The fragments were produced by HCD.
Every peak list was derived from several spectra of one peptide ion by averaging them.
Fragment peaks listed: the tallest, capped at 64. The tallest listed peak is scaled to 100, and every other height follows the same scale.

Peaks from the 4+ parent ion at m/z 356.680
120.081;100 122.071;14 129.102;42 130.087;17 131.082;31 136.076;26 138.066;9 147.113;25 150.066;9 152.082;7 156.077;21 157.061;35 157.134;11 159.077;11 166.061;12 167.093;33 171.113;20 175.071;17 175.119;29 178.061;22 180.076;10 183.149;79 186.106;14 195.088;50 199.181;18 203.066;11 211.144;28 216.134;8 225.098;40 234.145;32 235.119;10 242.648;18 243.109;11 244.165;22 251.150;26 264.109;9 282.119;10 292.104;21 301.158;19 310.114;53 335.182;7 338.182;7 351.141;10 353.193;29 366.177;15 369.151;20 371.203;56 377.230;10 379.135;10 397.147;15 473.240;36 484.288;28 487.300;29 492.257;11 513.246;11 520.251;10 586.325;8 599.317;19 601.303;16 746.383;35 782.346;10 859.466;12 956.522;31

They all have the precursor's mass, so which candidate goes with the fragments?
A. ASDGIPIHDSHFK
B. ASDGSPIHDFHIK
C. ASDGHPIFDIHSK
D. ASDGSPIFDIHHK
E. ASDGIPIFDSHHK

C, that is, ASDGHPIFDIHSK. For the b and y ions, the match counts are 2 for A, 2 for B, 11 for C, 2 for D and 2 for E.

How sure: 0.99
Explained peaks: 120.081 = immonium F; 371.203 = y(3); 310.114 = DGH internal; 129.102 = y(1)-H2O; 473.240 = PIFD internal; 746.383 = y(6); 234.145 = y(2); 956.522 = y(8); 131.082 = a(2); 353.193 = y(3)-H2O; 484.288 = y(4); 147.113 = y(1); 599.317 = y(5); 242.648 = y(4) 2+; 130.087 = y(1)-NH3; 397.147 = SDGH internal; 366.177 = DIH internal; 186.106 = y(3) 2+; 859.466 = y(7); 513.246 = FDIH internal; 159.077 = b(2); 216.134 = y(2)-H2O; 586.325 = PIFDI internal; 338.182 = IHS internal